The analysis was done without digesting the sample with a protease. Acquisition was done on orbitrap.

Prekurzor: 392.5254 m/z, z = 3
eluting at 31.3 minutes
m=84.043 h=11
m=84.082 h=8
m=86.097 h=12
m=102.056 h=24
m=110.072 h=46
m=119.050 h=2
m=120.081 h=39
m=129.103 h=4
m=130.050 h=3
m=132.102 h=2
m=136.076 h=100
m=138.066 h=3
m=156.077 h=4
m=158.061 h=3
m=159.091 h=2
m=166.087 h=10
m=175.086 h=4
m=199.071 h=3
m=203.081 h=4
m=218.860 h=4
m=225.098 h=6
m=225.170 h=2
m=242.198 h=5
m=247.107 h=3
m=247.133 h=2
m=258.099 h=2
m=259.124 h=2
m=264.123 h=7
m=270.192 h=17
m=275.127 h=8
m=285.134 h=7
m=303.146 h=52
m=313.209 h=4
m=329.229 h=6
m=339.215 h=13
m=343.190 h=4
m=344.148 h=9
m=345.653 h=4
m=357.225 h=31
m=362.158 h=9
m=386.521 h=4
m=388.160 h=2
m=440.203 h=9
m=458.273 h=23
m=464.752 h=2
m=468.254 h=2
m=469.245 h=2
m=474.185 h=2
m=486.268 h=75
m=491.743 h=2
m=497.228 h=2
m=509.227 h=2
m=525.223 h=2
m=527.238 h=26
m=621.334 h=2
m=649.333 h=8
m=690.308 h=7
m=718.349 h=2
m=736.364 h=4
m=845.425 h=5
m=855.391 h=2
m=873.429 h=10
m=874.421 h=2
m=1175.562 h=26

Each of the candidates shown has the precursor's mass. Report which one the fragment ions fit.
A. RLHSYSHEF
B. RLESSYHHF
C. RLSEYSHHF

Choice C (RLSEYSHHF).

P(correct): 0.99
Peak annotations:
y1 +F 166.087
y2 +H 303.146
y3 +H 440.203
y4 +S 527.238
y4++ 264.123
y5++ +Y 345.653
b2 +RL 270.192
b3 +S 357.225
b4 +E 486.268
b5 +Y 649.333
b6 +S 736.364
b7 +H 873.429
y2-H2O 285.134
y4-H2O 509.227
b3-H2O 339.215
b4-H2O 468.254
b4-NH3 469.245
b6-H2O 718.349
b8-NH3++ 497.228
a2 242.198
a3 329.229
a4 458.273
a5 621.334
a7 845.425
precursor-H2O+++ 386.521
precursor 1175.562
internal SH 225.098
internal HH-CO 247.133
internal HH 275.127
internal SHH-H2O 344.148
internal SHH 362.158
internal YSH 388.160
internal YSHH 525.223
immonium E-H2O 84.043
immonium L/I 86.097
immonium E 102.056
immonium H 110.072
immonium F 120.081
immonium Y 136.076